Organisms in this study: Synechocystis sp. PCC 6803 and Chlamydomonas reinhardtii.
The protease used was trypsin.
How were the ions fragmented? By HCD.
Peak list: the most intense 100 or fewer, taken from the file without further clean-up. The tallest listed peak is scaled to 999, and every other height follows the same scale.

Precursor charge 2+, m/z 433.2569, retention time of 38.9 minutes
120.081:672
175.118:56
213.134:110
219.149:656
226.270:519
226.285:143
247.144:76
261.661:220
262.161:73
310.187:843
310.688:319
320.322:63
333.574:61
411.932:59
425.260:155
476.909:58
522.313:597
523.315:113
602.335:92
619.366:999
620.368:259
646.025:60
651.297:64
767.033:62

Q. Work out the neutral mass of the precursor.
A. 864.499 Da, the result of (m/z minus 1.00728) times 2.

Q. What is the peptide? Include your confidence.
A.
#1 FVPPHLR (confidence 95%)

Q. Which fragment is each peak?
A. [(120.081, "F immonium"), (175.118, "y1"), (219.149, "a2"), (247.144, "b2"), (261.661, "y4(2+)"), (262.161, "y4(2+) M+1"), (310.187, "y5(2+)"), (310.688, "y5(2+) M+1"), (425.260, "y3"), (522.313, "y4"), (523.315, "y4 M+1"), (602.335, "y5-NH3"), (619.366, "y5"), (620.368, "y5 M+1")]

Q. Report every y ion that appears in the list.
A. y1, y3, y4 and y5.